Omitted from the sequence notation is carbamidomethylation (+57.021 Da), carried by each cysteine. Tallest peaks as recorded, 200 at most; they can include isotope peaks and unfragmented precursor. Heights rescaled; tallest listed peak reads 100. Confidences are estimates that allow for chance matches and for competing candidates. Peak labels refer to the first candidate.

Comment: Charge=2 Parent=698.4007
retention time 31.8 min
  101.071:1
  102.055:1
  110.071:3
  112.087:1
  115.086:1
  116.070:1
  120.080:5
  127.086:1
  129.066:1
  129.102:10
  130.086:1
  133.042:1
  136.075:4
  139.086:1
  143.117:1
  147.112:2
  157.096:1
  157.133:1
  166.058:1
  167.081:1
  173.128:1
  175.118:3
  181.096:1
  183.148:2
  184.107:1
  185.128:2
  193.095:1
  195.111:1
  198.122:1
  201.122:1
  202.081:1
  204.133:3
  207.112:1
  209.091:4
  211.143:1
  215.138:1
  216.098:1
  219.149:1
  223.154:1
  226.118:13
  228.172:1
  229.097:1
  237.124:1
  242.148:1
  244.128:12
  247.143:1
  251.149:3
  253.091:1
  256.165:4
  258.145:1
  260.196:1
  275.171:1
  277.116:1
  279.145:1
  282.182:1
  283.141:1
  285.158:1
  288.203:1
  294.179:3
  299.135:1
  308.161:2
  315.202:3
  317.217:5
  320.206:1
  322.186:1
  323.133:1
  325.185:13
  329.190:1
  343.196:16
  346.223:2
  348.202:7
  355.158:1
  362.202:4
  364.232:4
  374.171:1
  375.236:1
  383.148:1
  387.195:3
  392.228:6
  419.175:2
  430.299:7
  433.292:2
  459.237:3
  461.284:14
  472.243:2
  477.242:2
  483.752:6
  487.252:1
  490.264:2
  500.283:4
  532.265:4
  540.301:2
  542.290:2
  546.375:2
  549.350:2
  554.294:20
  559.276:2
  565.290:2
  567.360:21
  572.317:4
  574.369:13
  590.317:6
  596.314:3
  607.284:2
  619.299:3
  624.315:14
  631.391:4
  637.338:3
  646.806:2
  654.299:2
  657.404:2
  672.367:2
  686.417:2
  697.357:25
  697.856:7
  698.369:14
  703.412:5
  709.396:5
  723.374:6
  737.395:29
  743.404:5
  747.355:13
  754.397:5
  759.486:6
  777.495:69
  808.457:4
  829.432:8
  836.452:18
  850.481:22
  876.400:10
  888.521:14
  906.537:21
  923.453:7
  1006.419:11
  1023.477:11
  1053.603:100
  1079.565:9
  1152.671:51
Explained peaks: 102.055 is imm(E), 110.071 is imm(H), 120.080 is imm(F), 129.102 is y1-H2O, 130.086 is y1-NH3, 147.112 is y1, 183.148 is int PI-CO, 204.133 is y2, 211.143 is int PI, 219.149 is int VF-CO, 223.154 is int IH-CO, 226.118 is b2-H2O, 228.172 is int KV, 244.128 is b2, 247.143 is int VF, 251.149 is int IH, 277.116 is int FE, 315.202 is a3, 317.217 is y3, 325.185 is b3-H2O, 343.196 is b3, 348.202 is int PIH, 364.232 is int IHL, 374.171 is int FEP, 375.236 is int KVF, 430.299 is y4, 461.284 is int PIHL, 477.242 is int EPIH, 483.752 is b8^2+, 487.252 is int FEPI, 490.264 is b4, 540.301 is b9^2+, 567.360 is y5, 574.369 is int PIHLL, 631.391 is int PIHLLG, 777.495 is y7, 888.521 is y8-H2O, 906.537 is y8, 1053.603 is y9, 1152.671 is y10
Proposed peptide: DKVFEPIHLLGK
How sure: 0.99
Mods: none | Molecular formula: C66H106N16O17 | Precursor error: -3.8 ppm | Intensity explained: 54%

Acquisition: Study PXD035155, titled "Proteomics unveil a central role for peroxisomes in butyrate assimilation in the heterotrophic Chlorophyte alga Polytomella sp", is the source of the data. The analysed material came from Polytomella sp. SAG 198.80. The sample: strain: SAG 198.80; material: cells; medium: HBP medium with butyrate (1 gC/L); time: exponential growth phase. The digestion used trypsin. MS/MS acquired on Q Exactive HF.